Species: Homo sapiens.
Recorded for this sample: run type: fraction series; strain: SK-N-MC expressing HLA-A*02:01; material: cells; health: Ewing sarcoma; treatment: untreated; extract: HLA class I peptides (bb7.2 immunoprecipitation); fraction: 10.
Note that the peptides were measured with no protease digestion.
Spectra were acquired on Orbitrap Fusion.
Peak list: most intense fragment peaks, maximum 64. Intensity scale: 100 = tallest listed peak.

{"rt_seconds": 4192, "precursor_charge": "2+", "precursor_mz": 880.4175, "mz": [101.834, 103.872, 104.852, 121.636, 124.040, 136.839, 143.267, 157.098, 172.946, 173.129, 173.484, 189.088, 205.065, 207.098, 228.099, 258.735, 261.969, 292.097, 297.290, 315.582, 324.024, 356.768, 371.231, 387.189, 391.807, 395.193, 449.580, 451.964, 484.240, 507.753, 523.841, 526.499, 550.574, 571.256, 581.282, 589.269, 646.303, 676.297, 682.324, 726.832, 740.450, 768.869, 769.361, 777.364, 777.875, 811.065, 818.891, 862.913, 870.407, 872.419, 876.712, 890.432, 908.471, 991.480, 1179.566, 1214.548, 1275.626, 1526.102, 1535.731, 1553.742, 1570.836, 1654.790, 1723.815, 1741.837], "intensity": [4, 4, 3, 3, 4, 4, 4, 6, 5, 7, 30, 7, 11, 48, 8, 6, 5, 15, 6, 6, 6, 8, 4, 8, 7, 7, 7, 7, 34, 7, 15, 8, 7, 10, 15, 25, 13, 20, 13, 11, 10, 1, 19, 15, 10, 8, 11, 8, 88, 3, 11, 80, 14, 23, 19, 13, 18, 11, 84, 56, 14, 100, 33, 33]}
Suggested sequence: GM(ox)SPSLSTITSTSSSITS (99%)
Formula: C70H122N18O32S | Monoisotopic mass: 1758.8193 Da | Mass error: +0.6 ppm | Matched intensity: 58% | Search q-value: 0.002
What each peak is: b17+ (1654.790), y9+ (870.407), b16-H2O+ (1535.731), b9+ (890.432), b16+ (1553.742), y2+ (207.098), b6+ (589.269), b10+ (991.480), b7+ (676.297), y8+ (769.361), b12+ (1179.566), y6+ (581.282), b3+ (292.097), y7+ (682.324), b2+ (205.065), b6-H2O+ (571.256), b3-CH4SO+ (228.099), y2-H2O+ (189.088), b9-H2O+ (872.419)